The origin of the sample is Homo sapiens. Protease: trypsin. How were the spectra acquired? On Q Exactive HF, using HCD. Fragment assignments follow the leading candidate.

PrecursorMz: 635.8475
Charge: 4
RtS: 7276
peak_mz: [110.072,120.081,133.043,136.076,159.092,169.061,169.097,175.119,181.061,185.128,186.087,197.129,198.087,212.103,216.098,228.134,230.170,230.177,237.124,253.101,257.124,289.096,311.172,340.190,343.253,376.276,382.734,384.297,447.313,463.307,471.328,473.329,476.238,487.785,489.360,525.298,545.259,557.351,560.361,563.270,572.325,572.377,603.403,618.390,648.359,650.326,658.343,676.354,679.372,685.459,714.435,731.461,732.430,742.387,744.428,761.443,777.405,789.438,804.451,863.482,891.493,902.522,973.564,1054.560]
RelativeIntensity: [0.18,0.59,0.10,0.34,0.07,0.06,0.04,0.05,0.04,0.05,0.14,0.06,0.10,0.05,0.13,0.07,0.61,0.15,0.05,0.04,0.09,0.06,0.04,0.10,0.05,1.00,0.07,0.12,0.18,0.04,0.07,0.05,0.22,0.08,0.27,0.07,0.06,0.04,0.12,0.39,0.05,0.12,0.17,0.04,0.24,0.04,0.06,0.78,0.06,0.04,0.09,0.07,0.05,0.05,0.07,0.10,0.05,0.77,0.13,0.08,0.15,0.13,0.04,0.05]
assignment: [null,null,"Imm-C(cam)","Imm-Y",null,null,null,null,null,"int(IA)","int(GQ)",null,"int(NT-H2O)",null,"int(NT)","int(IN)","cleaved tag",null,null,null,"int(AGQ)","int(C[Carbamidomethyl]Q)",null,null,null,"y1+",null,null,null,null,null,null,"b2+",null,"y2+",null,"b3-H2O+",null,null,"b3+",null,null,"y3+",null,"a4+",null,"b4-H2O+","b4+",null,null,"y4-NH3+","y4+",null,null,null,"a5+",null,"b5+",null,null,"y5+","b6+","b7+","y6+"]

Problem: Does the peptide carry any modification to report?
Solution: Yes; a TMT 6/10/11-plex tag on the N-terminus, carbamidomethylation on C14 and a TMT 6/10/11-plex tag on K18.

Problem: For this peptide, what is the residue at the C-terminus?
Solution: K, lysine.

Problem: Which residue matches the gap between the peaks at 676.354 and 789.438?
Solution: A difference of 113.084 is observed; it matches leucine or isoleucine (L/I), residue mass 113.084.

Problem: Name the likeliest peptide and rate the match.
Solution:
- [TMT6plex]-MDSLLIAGQINTYC[Carbamidomethyl]QNIK[TMT6plex]: 0.99

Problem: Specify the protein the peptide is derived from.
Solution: Eukaryotic translation initiation factor 3 subunit H (EIF3H, O15372), residues 314 to 331.

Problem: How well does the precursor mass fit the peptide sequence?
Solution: With a calculated m/z of 635.8459, the error comes to +2.5 ppm.

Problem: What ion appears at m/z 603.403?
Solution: The signal at m/z 603.403 is annotated y3+: the last 3 residues (NIK), charge 1+.